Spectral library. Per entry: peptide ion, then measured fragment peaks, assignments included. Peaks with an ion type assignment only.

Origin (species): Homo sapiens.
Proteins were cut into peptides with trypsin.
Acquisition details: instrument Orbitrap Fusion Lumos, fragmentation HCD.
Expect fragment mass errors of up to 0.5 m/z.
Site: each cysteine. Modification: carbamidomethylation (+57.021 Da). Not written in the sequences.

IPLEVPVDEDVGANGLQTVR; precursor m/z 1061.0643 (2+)
175.1	16	y1
183.2	30	a2
211.1	43	b2
274.1	30	y2
425.3	18	a4
453.3	100	b4
454.4	24	b4 13C
524.3	52	a5
552.3	63	b5
553.3	22	b5 13C
556.3	17	y11-H2O^2
673.4	19	y6
785.5	36	y15^2
915.5	27	y9
916.4	18	y9 13C
1014.6	33	y10
1015.5	15	y10 13C
1129.5	15	y11
1258.6	27	y12
1373.7	27	y13
1374.6	17	y13 13C
1569.8	97	y15
1570.8	54	y15 13C
How sure: 98%